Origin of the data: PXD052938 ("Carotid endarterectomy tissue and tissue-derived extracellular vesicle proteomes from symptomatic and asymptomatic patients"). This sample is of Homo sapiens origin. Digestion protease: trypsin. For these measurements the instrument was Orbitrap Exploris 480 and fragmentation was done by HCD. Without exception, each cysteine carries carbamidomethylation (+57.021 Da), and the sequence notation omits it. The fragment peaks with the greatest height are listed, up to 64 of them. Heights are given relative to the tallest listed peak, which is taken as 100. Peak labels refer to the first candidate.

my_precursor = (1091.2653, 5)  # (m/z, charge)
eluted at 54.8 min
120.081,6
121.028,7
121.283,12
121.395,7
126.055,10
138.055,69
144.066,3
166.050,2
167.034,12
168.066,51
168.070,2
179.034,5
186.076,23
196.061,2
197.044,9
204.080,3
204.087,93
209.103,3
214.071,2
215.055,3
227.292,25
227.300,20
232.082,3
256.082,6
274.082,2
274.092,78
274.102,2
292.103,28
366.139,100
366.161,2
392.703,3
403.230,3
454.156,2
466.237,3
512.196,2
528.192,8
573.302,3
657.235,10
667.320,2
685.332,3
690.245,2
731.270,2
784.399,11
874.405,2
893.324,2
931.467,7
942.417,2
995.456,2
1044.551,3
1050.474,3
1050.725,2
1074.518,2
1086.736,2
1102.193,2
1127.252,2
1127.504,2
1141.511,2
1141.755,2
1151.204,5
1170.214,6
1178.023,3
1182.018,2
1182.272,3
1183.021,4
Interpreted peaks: no assignments
First choice: unassigned
Measured neutral mass: 5451.290 Da